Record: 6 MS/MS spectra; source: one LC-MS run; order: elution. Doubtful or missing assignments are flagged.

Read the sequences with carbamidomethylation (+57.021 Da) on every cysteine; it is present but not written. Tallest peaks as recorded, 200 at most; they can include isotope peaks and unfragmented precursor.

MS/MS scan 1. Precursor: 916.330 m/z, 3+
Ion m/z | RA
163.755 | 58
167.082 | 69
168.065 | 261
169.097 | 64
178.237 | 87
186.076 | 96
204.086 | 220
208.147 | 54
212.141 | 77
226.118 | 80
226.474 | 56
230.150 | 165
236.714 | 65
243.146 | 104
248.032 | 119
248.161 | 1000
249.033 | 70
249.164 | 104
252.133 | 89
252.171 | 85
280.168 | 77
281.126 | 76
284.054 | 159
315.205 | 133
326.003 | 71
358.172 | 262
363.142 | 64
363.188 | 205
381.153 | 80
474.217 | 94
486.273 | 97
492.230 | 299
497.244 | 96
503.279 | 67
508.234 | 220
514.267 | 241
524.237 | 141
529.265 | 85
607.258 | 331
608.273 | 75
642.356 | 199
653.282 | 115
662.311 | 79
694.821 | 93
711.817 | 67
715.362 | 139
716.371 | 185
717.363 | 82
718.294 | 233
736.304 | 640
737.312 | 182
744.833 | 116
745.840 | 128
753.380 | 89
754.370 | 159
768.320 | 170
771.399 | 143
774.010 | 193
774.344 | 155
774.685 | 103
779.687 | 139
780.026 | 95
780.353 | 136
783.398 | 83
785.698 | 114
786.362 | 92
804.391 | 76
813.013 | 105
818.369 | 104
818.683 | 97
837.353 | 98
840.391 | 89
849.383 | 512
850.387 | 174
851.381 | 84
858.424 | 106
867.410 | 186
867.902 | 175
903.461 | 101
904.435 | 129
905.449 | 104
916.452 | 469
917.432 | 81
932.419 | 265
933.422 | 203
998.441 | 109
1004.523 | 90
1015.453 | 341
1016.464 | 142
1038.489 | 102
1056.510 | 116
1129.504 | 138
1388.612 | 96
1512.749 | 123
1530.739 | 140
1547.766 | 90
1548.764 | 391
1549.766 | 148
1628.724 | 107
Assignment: KNDGVKESS[+79.9663]ES[+79.9663]T[+79.9663]NTT[+79.9663]IEDEDTK, very weak; else KNDGVKESS[+79.9663]ES[+79.9663]T[+79.9663]NT[+79.9663]TIEDEDTK, very weak; else KNDGVKESS[+79.9663]ES[+79.9663]TNT[+79.9663]T[+79.9663]IEDEDTK, very weak; else KNDGVKESSES[+79.9663]T[+79.9663]NT[+79.9663]T[+79.9663]IEDEDTK, very weak
Too few site-determining ions to place the modification firmly.
Identified fragments, assuming the first: 226.118 b2-NH3, 230.150 y2-H2O, 243.146 b2, 248.161 y2, 249.164 y2 13C, 358.172 b3, 363.188 y3, 474.217 y4-H2O, 492.230 y4, 514.267 b5, 607.258 y5, 642.356 b6, 718.294 y6-H2O, 736.304 y6, 737.312 y6 13C, 754.370 b7-NH3, 771.399 b7, 849.383 y7, 850.387 y7 13C, 858.424 b8, 932.419 y8-H3PO4, 933.422 y8-H3PO4 13C

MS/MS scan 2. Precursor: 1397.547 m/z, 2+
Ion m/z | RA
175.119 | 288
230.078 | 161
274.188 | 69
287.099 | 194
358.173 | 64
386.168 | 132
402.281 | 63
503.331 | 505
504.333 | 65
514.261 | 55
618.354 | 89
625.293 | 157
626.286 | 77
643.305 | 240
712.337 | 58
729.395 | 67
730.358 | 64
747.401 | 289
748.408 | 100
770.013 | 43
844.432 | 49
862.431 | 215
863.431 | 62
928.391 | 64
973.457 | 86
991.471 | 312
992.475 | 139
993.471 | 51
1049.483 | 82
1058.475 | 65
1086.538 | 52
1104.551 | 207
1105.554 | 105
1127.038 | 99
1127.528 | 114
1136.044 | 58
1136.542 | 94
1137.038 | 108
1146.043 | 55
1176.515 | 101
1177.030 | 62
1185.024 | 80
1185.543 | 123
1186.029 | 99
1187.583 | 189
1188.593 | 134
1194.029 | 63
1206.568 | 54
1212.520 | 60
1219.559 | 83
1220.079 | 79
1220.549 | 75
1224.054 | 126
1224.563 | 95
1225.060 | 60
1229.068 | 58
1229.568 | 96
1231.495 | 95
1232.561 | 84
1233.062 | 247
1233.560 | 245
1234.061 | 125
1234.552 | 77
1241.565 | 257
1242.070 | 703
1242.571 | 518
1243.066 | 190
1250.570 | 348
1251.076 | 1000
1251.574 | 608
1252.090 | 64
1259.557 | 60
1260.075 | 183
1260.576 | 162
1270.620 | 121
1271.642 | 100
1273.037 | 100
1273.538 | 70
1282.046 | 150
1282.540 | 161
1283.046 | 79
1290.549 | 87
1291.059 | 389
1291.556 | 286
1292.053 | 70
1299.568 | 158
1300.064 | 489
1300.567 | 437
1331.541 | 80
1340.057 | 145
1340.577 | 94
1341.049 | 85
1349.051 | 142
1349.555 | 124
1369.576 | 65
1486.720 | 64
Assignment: NDGVKES[+79.9663]SES[+79.9663]TNTT[+79.9663]IEDEDTKVR, very weak; else NDGVKESS[+79.9663]ES[+79.9663]TNTT[+79.9663]IEDEDTKVR, very weak; else NDGVKES[+79.9663]SEST[+79.9663]NTT[+79.9663]IEDEDTKVR, very weak; else NDGVKES[+79.9663]SESTNT[+79.9663]T[+79.9663]IEDEDTKVR, very weak
Too few site-determining ions to place the modification firmly.
Identified fragments, assuming the first: 175.119 y1, 230.078 b2, 274.188 y2, 287.099 b3, 358.173 a4, 386.168 b4, 402.281 y3, 503.331 y4, 504.333 y4 13C, 514.261 b5, 618.354 y5, 625.293 b6-H2O, 626.286 b6-NH3, 643.305 b6, 712.337 b7-H3PO4, 729.395 y6-H2O, 747.401 y6, 748.408 y6 13C, 862.431 y7, 863.431 y7 13C, 928.391 b9-H3PO4, 973.457 y8-H2O, 991.471 y8, 992.475 y8 13C, 993.471 y8 13C2, 1086.538 y9-H2O, 1104.551 y9, 1105.554 y9 13C, 1187.583 y10-H3PO4, 1188.593 y10-H3PO4 13C, 1369.576 y11-NH3

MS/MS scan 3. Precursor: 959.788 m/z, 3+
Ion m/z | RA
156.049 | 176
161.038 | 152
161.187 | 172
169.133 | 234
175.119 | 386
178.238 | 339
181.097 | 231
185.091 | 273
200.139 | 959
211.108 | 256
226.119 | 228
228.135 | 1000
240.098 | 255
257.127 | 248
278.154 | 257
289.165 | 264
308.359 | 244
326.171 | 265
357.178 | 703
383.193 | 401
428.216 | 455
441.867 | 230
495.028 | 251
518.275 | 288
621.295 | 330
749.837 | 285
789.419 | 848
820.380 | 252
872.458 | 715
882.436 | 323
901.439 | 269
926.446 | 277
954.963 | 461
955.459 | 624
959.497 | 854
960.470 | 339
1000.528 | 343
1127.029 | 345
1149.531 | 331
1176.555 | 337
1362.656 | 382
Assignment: NLEAVETLGSTSTICSDKT[+79.9663]GTLTQNR picked at isotope +1, weak; else NLEAVETLGSTSTICSDKTGT[+79.9663]LTQNR picked at isotope +1, very weak; else NLEAVETLGSTSTICS[+79.9663]DKTGTLTQNR picked at isotope +1, very weak
Too few site-determining ions to place the modification firmly.
Identified fragments, assuming the first: 175.119 y1, 200.139 a2, 211.108 b2-NH3, 228.135 b2, 289.165 y2, 357.178 b3, 428.216 b4, 518.275 y4, 789.419 y7, 872.458 y8-H3PO4, 926.446 y17-H3PO4++, 954.963 y18-H3PO4++, 955.459 y18-H3PO4++ 13C, 1362.656 y12-H3PO4

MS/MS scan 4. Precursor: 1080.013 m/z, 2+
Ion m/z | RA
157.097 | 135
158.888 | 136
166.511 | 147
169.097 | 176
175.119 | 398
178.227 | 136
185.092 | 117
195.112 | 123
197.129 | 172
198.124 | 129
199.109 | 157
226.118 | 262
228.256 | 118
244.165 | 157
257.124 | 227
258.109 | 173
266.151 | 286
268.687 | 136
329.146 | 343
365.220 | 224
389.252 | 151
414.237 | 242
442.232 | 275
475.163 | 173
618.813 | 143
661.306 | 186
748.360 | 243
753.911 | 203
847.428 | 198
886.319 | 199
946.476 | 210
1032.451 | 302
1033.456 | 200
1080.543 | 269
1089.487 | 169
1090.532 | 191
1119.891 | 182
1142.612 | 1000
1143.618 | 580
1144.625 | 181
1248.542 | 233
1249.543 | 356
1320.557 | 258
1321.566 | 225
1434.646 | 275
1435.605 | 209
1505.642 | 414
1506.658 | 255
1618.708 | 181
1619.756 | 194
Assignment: DVGGIVLANACGPCIGQ[+0.9840]WDR, very weak; else DVGGIVLAN[+0.9840]ACGPCIGQWDR, very weak
Too few site-determining ions to place the modification firmly.
Identified fragments, assuming the first: 175.119 y1, 257.124 internal-ANA, 329.146 b4, 414.237 a5, 442.232 b5, 1032.451 y8, 1033.456 y8 13C, 1089.487 y9, 1320.557 y11, 1321.566 y11 13C, 1505.642 y13, 1506.658 y13 13C, 1618.708 y14

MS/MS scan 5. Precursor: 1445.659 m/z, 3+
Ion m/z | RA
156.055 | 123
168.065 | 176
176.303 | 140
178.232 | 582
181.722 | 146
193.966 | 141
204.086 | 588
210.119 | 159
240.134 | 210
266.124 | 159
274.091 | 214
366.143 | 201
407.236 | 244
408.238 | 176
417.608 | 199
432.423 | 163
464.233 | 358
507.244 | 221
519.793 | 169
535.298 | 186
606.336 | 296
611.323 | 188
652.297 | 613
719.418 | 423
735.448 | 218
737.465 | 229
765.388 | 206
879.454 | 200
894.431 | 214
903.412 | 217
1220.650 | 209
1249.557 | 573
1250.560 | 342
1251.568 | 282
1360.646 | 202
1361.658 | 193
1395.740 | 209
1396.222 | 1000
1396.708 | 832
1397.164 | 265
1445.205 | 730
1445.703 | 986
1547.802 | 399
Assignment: GLVHQAICNLNIT[+79.9663]LPIYAKESES[+79.9663]DQEPEEEIGMTSEK picked at isotope +2, very weak; else GLVHQAICNLNIT[+79.9663]LPIYAKES[+79.9663]ESDQEPEEEIGMTSEK picked at isotope +2, very weak; else GLVHQAICNLNITLPIYAKES[+79.9663]ES[+79.9663]DQEPEEEIGMTSEK picked at isotope +2, very weak; else GLVHQAICNLNIT[+79.9663]LPIY[+79.9663]AKESESDQEPEEEIGMTSEK picked at isotope +2, very weak
Too few site-determining ions to place the modification firmly.
Identified fragments, assuming the first: 407.236 b4, 464.233 y4, 535.298 b5, 606.336 b6, 652.297 y6, 719.418 b7, 765.388 y7, 879.454 b8, 894.431 y8, 1249.557 y11, 1250.560 y11 13C, 1251.568 y11 13C2

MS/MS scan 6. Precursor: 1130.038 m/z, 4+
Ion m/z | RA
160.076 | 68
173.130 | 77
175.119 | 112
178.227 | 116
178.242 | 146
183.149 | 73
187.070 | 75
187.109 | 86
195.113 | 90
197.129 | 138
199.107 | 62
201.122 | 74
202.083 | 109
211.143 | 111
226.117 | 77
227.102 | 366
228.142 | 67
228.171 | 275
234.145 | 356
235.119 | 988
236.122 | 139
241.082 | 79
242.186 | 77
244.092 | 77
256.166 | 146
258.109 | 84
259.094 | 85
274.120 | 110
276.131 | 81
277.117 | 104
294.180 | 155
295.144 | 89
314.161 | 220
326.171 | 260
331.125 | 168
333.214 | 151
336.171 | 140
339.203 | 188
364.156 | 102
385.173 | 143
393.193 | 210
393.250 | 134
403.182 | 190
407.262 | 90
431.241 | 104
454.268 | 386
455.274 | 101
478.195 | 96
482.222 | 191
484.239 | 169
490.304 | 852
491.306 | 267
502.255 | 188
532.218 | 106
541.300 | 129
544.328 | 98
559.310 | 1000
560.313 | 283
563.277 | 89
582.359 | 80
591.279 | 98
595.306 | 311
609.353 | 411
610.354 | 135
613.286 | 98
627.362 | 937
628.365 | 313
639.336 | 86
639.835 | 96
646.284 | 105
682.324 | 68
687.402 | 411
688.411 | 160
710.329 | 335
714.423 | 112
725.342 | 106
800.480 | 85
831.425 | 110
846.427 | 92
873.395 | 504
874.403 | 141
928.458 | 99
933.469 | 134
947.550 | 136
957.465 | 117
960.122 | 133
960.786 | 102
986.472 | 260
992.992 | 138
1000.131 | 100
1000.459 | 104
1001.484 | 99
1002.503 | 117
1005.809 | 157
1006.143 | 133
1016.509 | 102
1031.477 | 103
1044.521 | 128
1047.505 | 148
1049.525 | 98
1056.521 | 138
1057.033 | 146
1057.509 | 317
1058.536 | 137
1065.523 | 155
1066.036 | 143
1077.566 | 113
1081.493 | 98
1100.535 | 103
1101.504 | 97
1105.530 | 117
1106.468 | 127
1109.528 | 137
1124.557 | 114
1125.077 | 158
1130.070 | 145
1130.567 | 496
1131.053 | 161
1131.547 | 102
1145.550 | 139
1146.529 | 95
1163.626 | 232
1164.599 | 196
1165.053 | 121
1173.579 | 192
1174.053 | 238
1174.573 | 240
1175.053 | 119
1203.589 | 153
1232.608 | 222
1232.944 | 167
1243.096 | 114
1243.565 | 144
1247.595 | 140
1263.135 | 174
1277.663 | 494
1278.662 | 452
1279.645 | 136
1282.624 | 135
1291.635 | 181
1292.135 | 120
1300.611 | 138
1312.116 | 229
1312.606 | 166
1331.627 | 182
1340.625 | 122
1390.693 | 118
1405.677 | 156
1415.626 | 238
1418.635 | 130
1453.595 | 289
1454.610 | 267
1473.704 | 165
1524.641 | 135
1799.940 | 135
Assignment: HPPVLT[+79.9663]PPDQEVIRN[+0.9840]IDQSEFEGFS[+79.9663]FVNSEFLKPEVKS, very weak; else HPPVLT[+79.9663]PPDQEVIRNIDQ[+0.9840]SEFEGFS[+79.9663]FVNSEFLKPEVKS, very weak; else HPPVLT[+79.9663]PPDQEVIRNIDQSEFEGFS[+79.9663]FVNSEFLKPEVKS picked at isotope +1, very weak; else HPPVLT[+79.9663]PPDQ[+0.9840]EVIRNIDQSEFEGFS[+79.9663]FVNSEFLKPEVKS, very weak
Deamidation and a 13C precursor both add about 1 Da.
Identified fragments, assuming the first: 234.145 y2, 235.119 b2, 236.122 b2 13C, 294.180 internal-PPV, 314.161 b3-H2O, 326.171 internal-PEV, 331.125 internal-DQS, 333.214 y3, 407.262 internal-PPVL, 431.241 b4, 454.268 internal-KPEV, 455.274 internal-KPEV 13C, 478.195 internal-NSEF, 541.300 y5-H2O, 544.328 b5, 559.310 y5, 560.313 y5 13C, 613.286 y15+++, 627.362 b6-H3PO4, 628.365 b6-H3PO4 13C, 639.336 y11++, 639.835 y11++ 13C, 646.284 b11++, 687.402 y6, 725.342 b6, 800.480 y7, 947.550 y8, 992.992 b17-H2O++, 1057.509 b18-NH3++, 1100.535 b19-H2O++, 1105.530 precursor-H3PO4++++, 1109.528 b19++, 1125.077 b20-H3PO4++, 1163.626 y10, 1165.053 b20-H2O++, 1174.053 b20++, 1247.595 b21++, 1263.135 b22-H3PO4++, 1277.663 y11, 1278.662 y11 13C, 1291.635 b23-H3PO4++, 1292.135 b23-H3PO4++ 13C, 1312.116 b22++, 1331.627 b23-H2O++, 1340.625 b23++

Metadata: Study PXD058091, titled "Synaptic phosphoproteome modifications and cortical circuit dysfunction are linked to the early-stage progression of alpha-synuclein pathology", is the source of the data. Source species: Mus musculus. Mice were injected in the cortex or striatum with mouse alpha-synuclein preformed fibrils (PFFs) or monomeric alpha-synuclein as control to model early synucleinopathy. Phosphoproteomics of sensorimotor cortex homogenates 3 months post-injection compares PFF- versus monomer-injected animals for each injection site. Recorded for this sample: strain: C57; material: sensorimotor cortex homogenate; treatment: monomeric alpha-synuclein (control); time: 3 months post-injection; extract: phosphopeptide enrichment (PolyMAC). The protein sample was treated with trypsin for digestion. Note that the data were acquired on Orbitrap Fusion Lumos with HCD fragmentation.